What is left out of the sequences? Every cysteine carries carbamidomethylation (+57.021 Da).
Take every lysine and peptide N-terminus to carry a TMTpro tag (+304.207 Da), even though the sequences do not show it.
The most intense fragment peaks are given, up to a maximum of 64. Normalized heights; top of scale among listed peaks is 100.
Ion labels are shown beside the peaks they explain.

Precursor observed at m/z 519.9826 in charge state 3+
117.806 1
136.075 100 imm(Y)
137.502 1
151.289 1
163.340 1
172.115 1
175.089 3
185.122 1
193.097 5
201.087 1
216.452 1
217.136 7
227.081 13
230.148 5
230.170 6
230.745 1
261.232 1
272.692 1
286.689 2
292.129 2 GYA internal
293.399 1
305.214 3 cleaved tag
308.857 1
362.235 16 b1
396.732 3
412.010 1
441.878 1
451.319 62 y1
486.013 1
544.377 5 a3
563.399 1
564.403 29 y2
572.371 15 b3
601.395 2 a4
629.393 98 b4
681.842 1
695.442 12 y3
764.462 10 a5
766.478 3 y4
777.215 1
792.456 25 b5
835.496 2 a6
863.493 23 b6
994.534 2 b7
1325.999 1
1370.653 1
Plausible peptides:
1. GPLGYAMIK (firm, 99%)
Modified residues: only the fixed ones
Bond coverage: 7 of 8
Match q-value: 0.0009
Observed mass: 1556.926 Da

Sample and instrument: Digestion enzyme: trypsin. The mass spectrometer was Orbitrap Exploris 480. The peak lists were processed by MaxQuant, which moves fragments of known charge to their 1+ m/z.